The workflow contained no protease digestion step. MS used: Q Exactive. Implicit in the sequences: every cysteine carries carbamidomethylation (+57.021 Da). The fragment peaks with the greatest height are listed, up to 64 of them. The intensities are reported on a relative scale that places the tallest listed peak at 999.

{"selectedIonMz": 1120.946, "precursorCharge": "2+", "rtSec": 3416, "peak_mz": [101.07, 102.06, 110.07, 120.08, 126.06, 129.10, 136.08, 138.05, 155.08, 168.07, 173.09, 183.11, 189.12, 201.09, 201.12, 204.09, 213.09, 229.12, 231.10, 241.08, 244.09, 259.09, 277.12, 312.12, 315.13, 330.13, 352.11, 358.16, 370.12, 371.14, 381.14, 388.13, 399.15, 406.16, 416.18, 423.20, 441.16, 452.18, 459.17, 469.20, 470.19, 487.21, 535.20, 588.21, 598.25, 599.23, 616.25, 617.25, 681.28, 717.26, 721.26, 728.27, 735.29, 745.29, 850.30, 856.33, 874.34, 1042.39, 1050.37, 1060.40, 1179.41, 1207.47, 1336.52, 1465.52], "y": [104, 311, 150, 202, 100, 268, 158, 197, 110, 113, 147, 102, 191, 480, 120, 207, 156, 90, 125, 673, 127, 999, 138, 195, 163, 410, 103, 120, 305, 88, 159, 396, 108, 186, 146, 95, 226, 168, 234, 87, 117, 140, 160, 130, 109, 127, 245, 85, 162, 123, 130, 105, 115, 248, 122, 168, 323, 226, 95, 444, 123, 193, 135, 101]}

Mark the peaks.
101.07: a1
102.06: immonium E
120.08: immonium F
189.12: y2
244.09: b2
312.12: int(AEE-H2O)
315.13: b3
330.13: int(AEE)
358.16: int(EEV)
370.12: int(EEE-H2O)
388.13: int(EEE)
399.15: b4-NH3
406.16: int(EFE)
416.18: b4
459.17: int(AEEE)
469.20: b5-H2O
470.19: b5-NH3
487.21: b5
535.20: int(EFEE)
598.25: b6-H2O
599.23: b6-NH3
616.25: b6
728.27: b7-NH3
745.29: b7
856.33: b8-H2O
874.34: b8
1042.39: b10-H2O
1060.40: b10
1207.47: b11
1336.52: b12

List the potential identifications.
QDATAEEEGEFEEEAEEEVA (almost certain, 99%)

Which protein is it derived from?
Tubulin beta-4B chain (Tubb4b, P68372), residues 426 to 445.

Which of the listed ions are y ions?
y2.